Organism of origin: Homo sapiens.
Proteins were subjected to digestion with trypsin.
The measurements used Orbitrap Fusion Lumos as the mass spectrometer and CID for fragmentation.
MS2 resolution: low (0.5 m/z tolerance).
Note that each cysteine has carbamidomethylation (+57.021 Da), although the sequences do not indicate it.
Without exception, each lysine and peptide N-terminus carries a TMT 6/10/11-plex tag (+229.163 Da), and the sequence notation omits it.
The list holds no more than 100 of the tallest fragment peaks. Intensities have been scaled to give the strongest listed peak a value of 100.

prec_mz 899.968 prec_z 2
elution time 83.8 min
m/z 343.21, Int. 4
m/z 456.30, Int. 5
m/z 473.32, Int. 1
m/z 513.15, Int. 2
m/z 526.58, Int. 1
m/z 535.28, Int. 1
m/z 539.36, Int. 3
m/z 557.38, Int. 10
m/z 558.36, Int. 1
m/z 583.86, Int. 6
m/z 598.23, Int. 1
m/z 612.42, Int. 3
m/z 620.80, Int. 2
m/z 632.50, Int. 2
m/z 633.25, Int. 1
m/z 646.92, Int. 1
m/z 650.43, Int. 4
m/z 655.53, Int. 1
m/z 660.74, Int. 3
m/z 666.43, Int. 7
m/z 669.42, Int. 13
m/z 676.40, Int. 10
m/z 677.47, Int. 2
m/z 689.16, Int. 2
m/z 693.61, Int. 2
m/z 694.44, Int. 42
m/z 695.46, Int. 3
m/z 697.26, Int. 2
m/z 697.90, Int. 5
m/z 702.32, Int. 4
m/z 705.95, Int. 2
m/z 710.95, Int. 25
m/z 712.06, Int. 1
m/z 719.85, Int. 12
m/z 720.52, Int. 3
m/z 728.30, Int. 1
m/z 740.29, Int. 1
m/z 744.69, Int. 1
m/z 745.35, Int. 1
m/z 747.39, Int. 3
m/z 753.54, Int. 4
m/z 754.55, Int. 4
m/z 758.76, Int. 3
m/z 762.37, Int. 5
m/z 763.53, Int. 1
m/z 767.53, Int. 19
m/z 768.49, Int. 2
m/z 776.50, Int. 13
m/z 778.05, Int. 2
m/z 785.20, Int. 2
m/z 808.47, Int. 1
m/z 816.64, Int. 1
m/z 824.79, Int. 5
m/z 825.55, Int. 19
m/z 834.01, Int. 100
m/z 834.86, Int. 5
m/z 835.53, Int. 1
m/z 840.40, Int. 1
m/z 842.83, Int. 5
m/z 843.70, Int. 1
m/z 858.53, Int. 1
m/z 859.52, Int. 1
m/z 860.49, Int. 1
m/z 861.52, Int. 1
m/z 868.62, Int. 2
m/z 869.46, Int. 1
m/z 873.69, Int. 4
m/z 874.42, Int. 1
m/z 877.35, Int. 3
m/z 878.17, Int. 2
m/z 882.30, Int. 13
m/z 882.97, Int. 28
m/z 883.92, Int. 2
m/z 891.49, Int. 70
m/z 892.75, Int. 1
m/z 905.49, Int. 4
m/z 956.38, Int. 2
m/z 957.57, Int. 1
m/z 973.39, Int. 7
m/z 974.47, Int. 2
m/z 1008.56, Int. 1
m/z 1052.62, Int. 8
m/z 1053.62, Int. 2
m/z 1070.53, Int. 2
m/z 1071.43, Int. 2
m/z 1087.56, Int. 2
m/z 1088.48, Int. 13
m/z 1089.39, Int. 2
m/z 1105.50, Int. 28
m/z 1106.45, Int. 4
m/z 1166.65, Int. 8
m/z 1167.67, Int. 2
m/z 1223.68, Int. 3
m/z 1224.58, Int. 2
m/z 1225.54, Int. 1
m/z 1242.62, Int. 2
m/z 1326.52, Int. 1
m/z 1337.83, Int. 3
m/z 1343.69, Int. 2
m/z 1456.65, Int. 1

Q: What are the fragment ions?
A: 747.39 (y_7); 1105.50 (y_10); 1343.69 (y_12); 456.30 (b_2); 557.38 (b_3); 694.44 (b_4); 905.49 (b_6); 1052.62 (b_7); 1166.65 (b_8); 583.86 (b_8++); 1223.68 (b_9); 1337.83 (b_10); 669.42 (b_10++); 776.50 (b_12++); 834.01 (b_13++); 877.35 (y_8-NH3); 1088.48 (y_10-NH3); 539.36 (b_3-H2O); 676.40 (b_4-H2O); 710.95 (b_11-H2O++); 767.53 (b_12-H2O++); 666.43 (a_4); 719.85 (b_11++ or y_13-H2O++); 558.36 (b_3 13C); 677.47 (b_4-H2O 13C); 695.46 (b_4 13C); 878.17 (y_8-NH3 13C); 1053.62 (b_7 13C); 1089.39 (y_10-NH3 13C); 1106.45 (y_10 13C); 1167.67 (b_8 13C)

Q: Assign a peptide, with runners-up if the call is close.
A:
- IITHPNFNGNTLDN, 99%

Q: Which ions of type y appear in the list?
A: y7, y10 and y12.

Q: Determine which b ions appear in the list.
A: b2, b3, b4, b6, b7, b8, b9, b10, b12 and b13.

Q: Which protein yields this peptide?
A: Trypsin (P00761, Sus scrofa), residues 78 to 91.

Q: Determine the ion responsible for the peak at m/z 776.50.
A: m/z 776.50 is labelled b_12++, which refers to the first 12 residues (IITHPNFNGNTL), charge 2+.